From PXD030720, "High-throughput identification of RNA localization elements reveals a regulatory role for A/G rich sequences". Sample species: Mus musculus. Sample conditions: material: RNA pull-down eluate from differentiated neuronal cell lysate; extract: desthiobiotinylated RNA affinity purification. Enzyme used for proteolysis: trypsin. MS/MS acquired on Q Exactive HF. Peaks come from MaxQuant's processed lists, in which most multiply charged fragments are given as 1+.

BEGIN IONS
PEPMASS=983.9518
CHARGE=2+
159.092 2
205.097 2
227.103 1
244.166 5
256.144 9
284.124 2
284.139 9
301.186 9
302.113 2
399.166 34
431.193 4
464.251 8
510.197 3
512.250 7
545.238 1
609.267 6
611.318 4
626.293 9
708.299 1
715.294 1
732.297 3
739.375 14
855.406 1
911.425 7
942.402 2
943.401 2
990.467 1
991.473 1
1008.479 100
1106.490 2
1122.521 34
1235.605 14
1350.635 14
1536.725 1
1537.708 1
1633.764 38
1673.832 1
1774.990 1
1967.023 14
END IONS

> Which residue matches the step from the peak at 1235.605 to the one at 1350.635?
The step is 115.030; aspartate (D) has residue mass 115.027 and matches it.

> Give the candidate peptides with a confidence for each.
FGEPWDLNPGDGAFYGPK
Estimated confidence: firm

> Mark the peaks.
W immonium (159.092), b2 (205.097), int EP (227.103), y2 (244.166), int PW-CO (256.144), int GEP (284.124), int PW (284.139), y3 (301.186), int WD (302.113), int PWD (399.166), b4 (431.193), y4 (464.251), int PWDL (512.250), int PGDGAF (545.238), y5 (611.318), int PWDLN (626.293), b6 (732.297), y7 (739.375), y9 (911.425), b8-NH3 (942.402), b8-NH3 M+1 (943.401), y10-H2O (990.467), y10-H2O M+1 (991.473), y10 (1008.479), y11 (1122.521), y12 (1235.605), y13 (1350.635), y14 (1536.725), y15 (1633.764)

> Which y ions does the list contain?
y2, y3, y4, y5, y7, y9, y10, y11, y12, y13, y14 and y15.

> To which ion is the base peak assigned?
m/z 1008.479 = y10; the last 10 residues (PGDGAFYGPK), charge 1+.